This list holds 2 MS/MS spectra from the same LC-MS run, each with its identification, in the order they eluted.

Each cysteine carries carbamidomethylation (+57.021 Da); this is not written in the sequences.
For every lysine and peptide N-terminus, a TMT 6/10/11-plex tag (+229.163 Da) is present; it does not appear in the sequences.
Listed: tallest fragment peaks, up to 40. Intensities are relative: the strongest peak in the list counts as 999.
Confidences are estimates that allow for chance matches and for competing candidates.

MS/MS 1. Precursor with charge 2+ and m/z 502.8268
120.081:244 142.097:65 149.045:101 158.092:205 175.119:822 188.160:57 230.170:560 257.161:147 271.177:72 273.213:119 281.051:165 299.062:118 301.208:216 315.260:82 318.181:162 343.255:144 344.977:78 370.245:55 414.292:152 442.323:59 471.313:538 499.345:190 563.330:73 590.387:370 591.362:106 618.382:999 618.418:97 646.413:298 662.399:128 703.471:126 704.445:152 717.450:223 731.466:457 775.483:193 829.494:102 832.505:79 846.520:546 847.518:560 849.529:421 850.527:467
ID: ALGFLVR (0.90)
Molecular formula: C45[13C]4H82N11[15N]O10
Peak labels:
* 175.12 = y1
* 591.36 = y5
* 704.45 = y6
* 301.21 = b1
* 414.29 = b2
* 471.31 = b3
* 618.38 = b4
* 731.47 = b5
* 158.09 = y1-NH3
* 257.16 = y2-NH3
* 370.25 = y3-NH3
* 273.21 = a1
* 590.39 = a4
* 703.47 = a5
* 318.18 = internal-LGF
* 120.08 = Imm-F
* 230.17 = cleaved tag

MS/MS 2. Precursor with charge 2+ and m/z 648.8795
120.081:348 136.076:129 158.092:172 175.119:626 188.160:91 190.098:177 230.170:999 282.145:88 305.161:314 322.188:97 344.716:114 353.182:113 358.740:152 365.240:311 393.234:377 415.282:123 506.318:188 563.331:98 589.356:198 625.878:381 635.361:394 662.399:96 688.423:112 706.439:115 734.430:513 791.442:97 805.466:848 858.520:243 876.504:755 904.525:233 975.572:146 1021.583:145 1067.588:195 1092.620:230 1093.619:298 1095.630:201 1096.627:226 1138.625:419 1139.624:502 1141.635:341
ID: YIGVSYPLR (0.90)
Molecular formula: C59[13C]4H98N13[15N]O15
Source protein: Alpha-1A adrenergic receptor (Adra1a, P43140)
Peak labels:
* 175.12 = y1
* 791.44 = y7
* 904.53 = y8
* 393.23 = b1
* 506.32 = b2
* 158.09 = y1-NH3
* 365.24 = a1
* 136.08 = Imm-Y
* 230.17 = cleaved tag

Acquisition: In terms of species, the sample is from Rattus norvegicus. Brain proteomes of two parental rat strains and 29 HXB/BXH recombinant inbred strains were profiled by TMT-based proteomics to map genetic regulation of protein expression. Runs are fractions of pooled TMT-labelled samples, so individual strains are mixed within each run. Conditions of this sample: material: whole brain. Digested with trypsin. Instrument = Orbitrap Fusion; fragmentation = HCD.